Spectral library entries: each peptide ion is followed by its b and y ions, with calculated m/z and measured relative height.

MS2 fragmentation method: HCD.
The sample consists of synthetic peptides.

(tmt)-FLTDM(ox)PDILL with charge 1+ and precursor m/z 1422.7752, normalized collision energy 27
377.24; 90 (b1)
490.32; 170 (b2)
570.35; 50 (y5)
591.37; 150 (b3)
706.40; 999 (b4)
717.39; 20 (y6)
853.43; 509 (b5)
933.46; 10 (y8)
950.49; 20 (b6)
1046.54; 30 (y9)
1065.51; 340 (b7)
1178.60; 380 (b8)
1291.68; 410 (b9)

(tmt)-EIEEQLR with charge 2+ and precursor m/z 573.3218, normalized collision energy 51
175.12; 849 (y1)
288.20; 110 (y2)
359.21; 999 (b1)
416.26; 160 (y3)
472.30; 589 (b2)
545.30; 120 (y4)
601.34; 699 (b3)
674.35; 40 (y5)
730.38; 210 (b4)
787.43; 60 (y6)
858.44; 20 (b5)

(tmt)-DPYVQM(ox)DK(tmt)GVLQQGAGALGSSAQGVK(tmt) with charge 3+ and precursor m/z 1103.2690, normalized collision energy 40
345.20; 999 (b1)
376.28; 509 (y1)
442.25; 80 (b2)
475.34; 110 (y2)
532.37; 380 (y3)
605.31; 240 (b3)
660.42; 180 (y4)
704.38; 240 (b4)
726.38; 10 (b8^2)
731.46; 140 (y5)
754.89; 20 (b9^2)
804.43; 100 (b10^2)
818.49; 150 (y6)
832.44; 120 (b5)
860.97; 30 (b11^2)
905.53; 100 (y7)
925.00; 20 (b12^2)
962.55; 280 (y8)
1075.63; 130 (y9)
1094.50; 20 (b7)
1107.65; 30 (y19^2)
1146.67; 50 (y10)
1203.69; 130 (y11)
1274.73; 40 (y12)
1331.75; 110 (y13)
1459.81; 40 (y14)
1587.87; 20 (y15)

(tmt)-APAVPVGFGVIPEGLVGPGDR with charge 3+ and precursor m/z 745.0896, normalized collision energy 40
175.12; 220 (y1)
301.21; 130 (b1)
444.22; 60 (y4)
469.30; 200 (b3)
498.76; 20 (y10^2)
501.24; 120 (y5)
568.37; 999 (b4)
600.31; 60 (y6)
764.49; 130 (b6)
770.42; 190 (y8)
821.51; 260 (b7)
899.46; 60 (y9)
968.58; 40 (b8)
996.51; 729 (y10)
1025.60; 170 (b9)
1109.59; 100 (y11)
1124.67; 70 (b10)
1208.66; 30 (y12)
1237.75; 20 (b11)
1265.68; 60 (y13)
1334.80; 20 (b12)

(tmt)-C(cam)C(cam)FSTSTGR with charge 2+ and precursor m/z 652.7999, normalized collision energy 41
175.12; 999 (y1)
232.14; 220 (y2)
333.19; 160 (y3)
390.20; 549 (b1)
420.22; 150 (y4)
521.27; 170 (y5)
550.23; 629 (b2)
608.30; 250 (y6)
697.30; 450 (b3)
755.37; 160 (y7)
784.33; 490 (b4)
885.38; 300 (b5)
915.40; 330 (y8)
972.41; 180 (b6)
1130.48; 200 (b8)

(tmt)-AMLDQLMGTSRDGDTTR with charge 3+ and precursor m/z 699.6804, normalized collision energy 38
175.12; 627 (y1)
276.17; 78 (y2)
301.21; 235 (b1)
377.21; 999 (y3)
410.70; 20 (y7^2)
432.25; 235 (b2)
454.22; 39 (y8^2)
533.25; 39 (y10^2)
545.33; 235 (b3)
549.26; 431 (y5)
598.77; 39 (y11^2)
655.31; 39 (y12^2)
660.36; 823 (b4)
664.29; 137 (y6)
717.38; 78 (b11^2)
719.34; 627 (y13^2)
774.89; 235 (b12^2)
776.85; 39 (y14^2)
788.42; 588 (b5)
833.40; 39 (y15^2)
860.91; 607 (b14^2)
898.92; 137 (y16^2)
901.50; 255 (b6)
911.44; 39 (b15^2)
961.96; 137 (b16^2)
1032.54; 59 (b7)

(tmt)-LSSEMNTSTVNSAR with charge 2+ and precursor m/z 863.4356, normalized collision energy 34
175.12; 549 (y1)
246.16; 120 (y2)
333.19; 110 (y3)
343.25; 999 (b1)
430.29; 500 (b2)
447.23; 120 (y4)
517.32; 140 (b3)
546.30; 100 (y5)
646.36; 599 (b4)
647.35; 190 (y6)
734.38; 180 (y7)
777.40; 320 (b5)
835.43; 200 (y8)
891.44; 280 (b6)
949.47; 280 (y9)
992.49; 180 (b7)
1079.52; 160 (b8)
1080.51; 500 (y10)
1180.57; 180 (b9)
1209.55; 160 (y11)
1279.64; 170 (b10)
1296.58; 320 (y12)
1383.62; 949 (y13)
1393.68; 90 (b11)
1480.72; 60 (b12)
1551.75; 110 (b13)

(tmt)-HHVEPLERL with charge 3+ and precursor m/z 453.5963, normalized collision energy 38
132.10; 30 (y1)
184.12; 10 (b1^2)
252.65; 519 (b2^2)
302.18; 120 (b3^2)
314.19; 90 (y5^2)
366.70; 120 (b4^2)
367.23; 999 (b1)
415.23; 40 (b5^2)
417.25; 100 (y3)
504.29; 699 (b2)
530.33; 110 (y4)
603.36; 40 (b3)
627.38; 679 (y5)
732.40; 30 (b4)
756.43; 200 (y6)
855.49; 70 (y7)

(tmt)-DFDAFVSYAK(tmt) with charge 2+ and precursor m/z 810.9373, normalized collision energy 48
345.20; 490 (b1)
376.28; 160 (y1)
447.31; 110 (y2)
492.27; 100 (b2)
607.29; 999 (b3)
610.38; 40 (y3)
678.33; 330 (b4)
697.41; 70 (y4)
796.48; 10 (y5)
825.40; 180 (b5)
924.47; 30 (b6)
1011.50; 10 (b7)

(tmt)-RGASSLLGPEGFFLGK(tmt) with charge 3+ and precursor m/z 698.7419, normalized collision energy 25
273.69; 20 (y3^2)
347.23; 40 (y4^2)
376.28; 100 (y1)
401.24; 60 (b6^2)
420.76; 20 (y5^2)
433.30; 999 (y2)
457.78; 240 (b7^2)
486.30; 250 (b8^2)
534.82; 50 (b9^2)
546.38; 699 (y3)
562.32; 350 (y8^2)
590.83; 210 (y9^2)
599.34; 549 (b10^2)
627.85; 519 (b11^2)
647.37; 60 (y10^2)
688.39; 50 (b5)
693.45; 579 (y4)
701.39; 909 (b12^2)
774.92; 929 (b13^2)
801.48; 90 (b6)
831.46; 679 (b14^2)
840.52; 150 (y5)
859.97; 80 (b15^2)
897.54; 260 (y6)
914.56; 210 (b7)
971.58; 210 (b8)
1026.58; 40 (y7)
1123.63; 60 (y8)
1180.66; 90 (y9)
1197.68; 40 (b10)
1254.70; 40 (b11)
1401.77; 50 (b12)

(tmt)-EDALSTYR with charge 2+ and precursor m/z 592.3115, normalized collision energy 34
175.12; 999 (y1)
338.18; 110 (y2)
359.21; 250 (b1)
439.23; 40 (y3)
474.24; 849 (b2)
526.26; 80 (y4)
545.28; 290 (b3)
639.35; 60 (y5)
658.36; 280 (b4)
710.38; 480 (y6)
745.39; 180 (b5)
825.41; 120 (y7)
846.44; 200 (b6)
1009.50; 100 (b7)